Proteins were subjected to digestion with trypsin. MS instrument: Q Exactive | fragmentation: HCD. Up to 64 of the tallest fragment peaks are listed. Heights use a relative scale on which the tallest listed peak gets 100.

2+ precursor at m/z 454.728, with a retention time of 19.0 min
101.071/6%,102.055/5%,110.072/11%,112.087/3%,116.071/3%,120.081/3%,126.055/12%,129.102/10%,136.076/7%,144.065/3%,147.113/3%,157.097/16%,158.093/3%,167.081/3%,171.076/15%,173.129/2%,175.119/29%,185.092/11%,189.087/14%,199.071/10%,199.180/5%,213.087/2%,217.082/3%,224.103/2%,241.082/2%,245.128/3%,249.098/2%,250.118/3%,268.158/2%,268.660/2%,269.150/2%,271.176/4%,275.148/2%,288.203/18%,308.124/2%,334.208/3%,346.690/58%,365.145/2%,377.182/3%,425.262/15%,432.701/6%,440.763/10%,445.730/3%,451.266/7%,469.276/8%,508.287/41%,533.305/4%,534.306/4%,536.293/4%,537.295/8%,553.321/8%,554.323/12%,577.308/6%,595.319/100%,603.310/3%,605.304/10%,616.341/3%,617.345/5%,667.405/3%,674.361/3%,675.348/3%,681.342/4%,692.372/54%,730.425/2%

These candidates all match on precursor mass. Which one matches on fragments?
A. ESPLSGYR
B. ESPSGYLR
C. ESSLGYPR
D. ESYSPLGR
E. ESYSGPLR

Answer: B
A count of matched b and y ions gives 5 for A, 8 for B, 4 for C, 4 for D and 5 for E.

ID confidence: secure
Interpreted peaks:
mz,ion
102.06,a1
112.09,immonium R-NH3
136.08,immonium Y
157.10,internal SP-CO
158.09,y1-NH3
167.08,internal SP-H2O
175.12,y1
185.09,internal SP
189.09,a2
199.07,b2-H2O
217.08,b2
271.18,y2-NH3
288.20,y2
308.12,internal SGY
346.69,y6^2
451.27,y3
508.29,y4
577.31,y5-H2O
595.32,y5
674.36,y6-H2O
675.35,y6-NH3
692.37,y6